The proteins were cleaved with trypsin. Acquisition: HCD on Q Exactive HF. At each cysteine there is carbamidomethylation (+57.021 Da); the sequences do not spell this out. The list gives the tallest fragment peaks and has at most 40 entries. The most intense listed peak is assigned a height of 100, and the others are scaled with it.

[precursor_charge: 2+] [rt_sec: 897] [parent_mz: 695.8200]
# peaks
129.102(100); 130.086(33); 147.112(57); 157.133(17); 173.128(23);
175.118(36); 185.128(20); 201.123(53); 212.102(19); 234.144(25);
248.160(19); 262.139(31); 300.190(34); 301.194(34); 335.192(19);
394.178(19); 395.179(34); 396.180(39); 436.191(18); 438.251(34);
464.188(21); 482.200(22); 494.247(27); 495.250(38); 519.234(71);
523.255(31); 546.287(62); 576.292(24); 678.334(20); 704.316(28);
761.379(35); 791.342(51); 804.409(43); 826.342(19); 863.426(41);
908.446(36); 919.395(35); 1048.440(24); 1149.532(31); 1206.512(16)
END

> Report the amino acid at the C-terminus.
R = arginine.

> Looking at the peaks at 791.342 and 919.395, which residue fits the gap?
Gap 128.053: glutamine (Q), residue mass 128.059.

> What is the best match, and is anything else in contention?
#1 LAGTEQSGQPCSR: 99%

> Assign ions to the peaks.
175.118 is y1, 519.234 is y4, 704.316 is y6, 791.342 is y7, 396.180 is y7^2+, 919.395 is y8, 1048.440 is y9, 1206.512 is y11, 185.128 is b2, 157.133 is a2

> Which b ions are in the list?
b2.

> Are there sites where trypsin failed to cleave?
None were missed.